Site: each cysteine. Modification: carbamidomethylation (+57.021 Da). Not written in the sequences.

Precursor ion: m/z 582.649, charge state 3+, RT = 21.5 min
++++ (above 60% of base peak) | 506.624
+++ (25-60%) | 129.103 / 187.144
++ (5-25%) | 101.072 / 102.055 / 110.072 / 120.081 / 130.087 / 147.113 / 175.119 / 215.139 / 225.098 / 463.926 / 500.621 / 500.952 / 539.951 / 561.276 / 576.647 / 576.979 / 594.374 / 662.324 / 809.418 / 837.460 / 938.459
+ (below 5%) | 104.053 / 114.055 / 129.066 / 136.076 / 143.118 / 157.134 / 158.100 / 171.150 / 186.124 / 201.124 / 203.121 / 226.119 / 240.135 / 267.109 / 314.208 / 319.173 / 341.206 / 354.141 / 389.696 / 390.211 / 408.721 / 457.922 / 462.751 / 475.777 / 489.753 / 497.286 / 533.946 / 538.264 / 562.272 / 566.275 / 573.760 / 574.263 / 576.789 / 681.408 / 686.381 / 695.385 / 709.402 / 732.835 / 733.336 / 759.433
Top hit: [Acetyl]-ADPRDKALQDYRKK
Conf.: fairly high
Mods: acetylation on the N-terminus; Chemical formula: C75H124N24O24; Theoretical neutral mass: 1744.9220 Da; Backbone bonds with an ion: 7 of 13; Protein match: 26S proteasome regulatory subunit 10B (PSMC6, P62333); Taxon: Homo sapiens; Residues the ladder does not order: P3-A7, Y11-K13
Explained peaks:
506.624: y(12)^3+
129.103: y(1)-18
576.979: precursor-17^3+
147.113: y(1)
576.647: precursor-18^3+
101.072: immonium Q
837.460: y(6)
594.374: y(4)
130.087: y(1)-17
709.402: y(5)
114.055: b(1)
389.696: b(7)-18^2+
136.076: immonium Y
475.777: y(7)^2+
576.789: b(10)^2+
759.433: y(12)^2+

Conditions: Biological source: Homo sapiens. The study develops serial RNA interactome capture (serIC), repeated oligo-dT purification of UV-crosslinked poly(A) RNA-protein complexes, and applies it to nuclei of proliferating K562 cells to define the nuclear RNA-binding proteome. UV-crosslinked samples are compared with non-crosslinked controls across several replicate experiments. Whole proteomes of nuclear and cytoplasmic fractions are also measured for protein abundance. Sample details: strain: K562; material: cytoplasmic fraction; extract: total protein; method: nanoLC-MS/MS Q Exactive Plus, data-dependent. The peptides result from digestion with trypsin. How were the ions fragmented? By HCD.